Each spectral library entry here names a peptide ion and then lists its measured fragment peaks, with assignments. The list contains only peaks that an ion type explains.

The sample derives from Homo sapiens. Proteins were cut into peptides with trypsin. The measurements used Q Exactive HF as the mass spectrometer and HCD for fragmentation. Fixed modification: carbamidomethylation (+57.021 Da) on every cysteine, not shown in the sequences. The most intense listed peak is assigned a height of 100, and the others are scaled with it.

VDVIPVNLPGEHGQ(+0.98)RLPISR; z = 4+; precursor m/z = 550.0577
110.0709:3 "immonium H"
169.1332:38 "int. PV-CO"
175.1190:6 "y1"
185.1648:8 "int. VI-CO"
187.1077:12 "a2"
197.1281:16 "int. PV"
213.1608:2 "int. VI"
214.1186:2 "int. VN"
215.1022:26 "b2"
228.1340:2 "y4-NH3++"
268.1649:1 "int. LPG"
286.1754:4 "a3"
311.1709:30 "int. PVN"
314.1706:34 "b3"
327.2014:2 "int. VNL"
328.1868:2 "int. DVI"
399.2599:3 "a4"
424.2542:6 "int. IPVN"
427.2537:3 "b4"
449.9094:11 "y12+++"
472.2874:3 "y4"
524.2857:2 "y9-NH3++"
532.7999:14 "y9++"
590.9918:12 "y16+++"
597.3288:1 "y10++"
625.8351:6 "y11++"
628.6813:1 "y17+++"
665.3526:4 "y12-H2O++"
665.8452:10 "y12-NH3++"
674.3596:100 "y12++"
730.9039:13 "y13++"
778.9187:2 "y14-H2O++"
779.4119:6 "y14-NH3++"
787.9234:71 "y14++"
837.4579:22 "y15++"
885.9835:18 "y16++"
ID confidence: 95%